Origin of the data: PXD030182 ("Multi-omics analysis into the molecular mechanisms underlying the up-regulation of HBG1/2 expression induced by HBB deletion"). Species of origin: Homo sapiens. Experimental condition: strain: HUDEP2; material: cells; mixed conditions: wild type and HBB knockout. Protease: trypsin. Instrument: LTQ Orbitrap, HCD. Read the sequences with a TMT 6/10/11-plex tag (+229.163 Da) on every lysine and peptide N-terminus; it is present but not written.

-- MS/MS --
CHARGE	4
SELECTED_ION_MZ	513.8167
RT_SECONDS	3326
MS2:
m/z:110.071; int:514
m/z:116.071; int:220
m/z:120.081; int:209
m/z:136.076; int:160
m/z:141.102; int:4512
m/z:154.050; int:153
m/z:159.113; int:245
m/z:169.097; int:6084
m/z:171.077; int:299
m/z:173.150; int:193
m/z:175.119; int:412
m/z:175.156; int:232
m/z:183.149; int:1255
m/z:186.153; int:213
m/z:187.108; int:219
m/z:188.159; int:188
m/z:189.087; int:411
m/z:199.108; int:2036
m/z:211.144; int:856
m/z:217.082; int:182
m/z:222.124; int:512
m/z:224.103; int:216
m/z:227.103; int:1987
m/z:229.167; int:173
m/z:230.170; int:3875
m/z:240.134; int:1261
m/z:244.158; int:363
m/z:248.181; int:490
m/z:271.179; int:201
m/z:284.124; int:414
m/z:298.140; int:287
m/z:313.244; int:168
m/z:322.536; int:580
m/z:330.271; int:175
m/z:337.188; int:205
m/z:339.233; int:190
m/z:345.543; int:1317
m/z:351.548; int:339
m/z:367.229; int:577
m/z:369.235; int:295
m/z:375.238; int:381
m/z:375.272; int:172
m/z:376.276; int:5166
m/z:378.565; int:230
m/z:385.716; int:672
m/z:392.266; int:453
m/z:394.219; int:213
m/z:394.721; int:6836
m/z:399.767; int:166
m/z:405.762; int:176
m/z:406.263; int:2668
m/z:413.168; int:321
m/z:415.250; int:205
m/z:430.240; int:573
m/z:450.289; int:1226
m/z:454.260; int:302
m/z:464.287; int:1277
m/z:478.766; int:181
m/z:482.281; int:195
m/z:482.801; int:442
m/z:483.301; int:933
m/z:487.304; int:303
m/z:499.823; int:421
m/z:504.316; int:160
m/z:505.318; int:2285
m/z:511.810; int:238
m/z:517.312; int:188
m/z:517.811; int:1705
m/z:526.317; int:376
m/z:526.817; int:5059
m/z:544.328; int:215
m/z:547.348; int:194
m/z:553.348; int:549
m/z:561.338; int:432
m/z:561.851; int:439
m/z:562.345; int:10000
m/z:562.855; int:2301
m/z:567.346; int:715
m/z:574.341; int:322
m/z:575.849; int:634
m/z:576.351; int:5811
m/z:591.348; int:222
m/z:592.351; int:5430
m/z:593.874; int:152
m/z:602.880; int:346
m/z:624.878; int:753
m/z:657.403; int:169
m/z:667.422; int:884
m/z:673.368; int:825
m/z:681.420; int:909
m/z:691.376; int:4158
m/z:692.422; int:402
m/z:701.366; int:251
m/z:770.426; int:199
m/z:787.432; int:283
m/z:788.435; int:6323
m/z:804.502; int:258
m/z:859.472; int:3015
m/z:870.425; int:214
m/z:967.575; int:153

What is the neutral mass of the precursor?
With 1.00728 as the proton mass, (m/z − 1.00728) × 4 = 2051.238 Da.

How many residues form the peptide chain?
A total of 13 residues.

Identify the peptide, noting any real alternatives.
HSKPGSVPLVSEK
Assignment confidence: 0.99

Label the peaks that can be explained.
mz,ion
376.28,y1
505.32,y2
592.35,y3
804.50,y5
544.33,y8++
367.23,b1
454.26,b2
406.26,b3++
271.18,b3+++
483.30,b5++
322.54,b5+++
526.82,b6++
351.55,b6+++
576.35,b7++
624.88,b8++
681.42,b9++
487.30,y2-H2O
244.16,y2-H2O++
574.34,y3-H2O
517.81,b6-H2O++
567.35,b7-H2O++
339.23,a1
110.07,imm H
230.17,whole tag

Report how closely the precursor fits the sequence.
Compared with the calculated m/z (513.8160), the error amounts to +1.4 ppm.

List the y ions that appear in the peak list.
y1, y2, y3, y5 and y8.

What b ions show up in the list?
b1, b2, b3, b5, b6, b7, b8 and b9.

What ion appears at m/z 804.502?
It is y5 at m/z 804.502: the last 5 residues (LVSEK), charge 1+.